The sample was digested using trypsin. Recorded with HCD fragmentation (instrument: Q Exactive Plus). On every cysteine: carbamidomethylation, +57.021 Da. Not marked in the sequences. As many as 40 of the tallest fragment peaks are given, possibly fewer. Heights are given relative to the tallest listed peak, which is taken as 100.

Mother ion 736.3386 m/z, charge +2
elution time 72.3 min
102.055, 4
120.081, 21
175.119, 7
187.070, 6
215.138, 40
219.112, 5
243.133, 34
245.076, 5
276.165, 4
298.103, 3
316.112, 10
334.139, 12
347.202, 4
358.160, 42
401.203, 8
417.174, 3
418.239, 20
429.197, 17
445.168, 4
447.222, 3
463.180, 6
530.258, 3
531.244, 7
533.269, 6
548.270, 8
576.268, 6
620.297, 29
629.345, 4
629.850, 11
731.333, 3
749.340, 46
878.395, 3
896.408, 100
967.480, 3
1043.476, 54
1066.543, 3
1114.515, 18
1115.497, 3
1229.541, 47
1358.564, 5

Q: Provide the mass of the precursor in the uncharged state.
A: M = (m/z − 1.00728) × 2 = 1470.663 Da.

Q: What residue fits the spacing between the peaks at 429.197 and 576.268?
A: The gap equals 147.071 and corresponds to phenylalanine (F), which has a residue mass of 147.068.

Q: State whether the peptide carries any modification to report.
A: No modification to report.

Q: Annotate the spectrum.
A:
m/z 896.408: y8
m/z 1043.476: y9
m/z 1229.541: y11
m/z 749.340: y7
m/z 358.160: b3
m/z 215.138: a2
m/z 243.133: b2
m/z 620.297: y6
m/z 120.081: immonium F
m/z 418.239: y4
m/z 1114.515: y10
m/z 429.197: b4
m/z 334.139: internal-DAF
m/z 316.112: internal-EDA
m/z 548.270: a5
m/z 401.203: a4
m/z 175.119: y1
m/z 533.269: y5
m/z 576.268: b5
m/z 187.070: internal-DA
m/z 463.180: internal-EDAF
m/z 219.112: internal-AF
m/z 245.076: internal-ED
m/z 276.165: y2
m/z 347.202: y3
m/z 102.055: immonium E
m/z 878.395: y8-H2O
m/z 298.103: internal-EDA-H2O
m/z 731.333: y7-H2O

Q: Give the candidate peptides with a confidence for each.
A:
1. LEDAFFESDAATR (almost certain)

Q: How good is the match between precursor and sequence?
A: The calculated m/z equals 736.3386; accordingly, the error equals 0.0 ppm.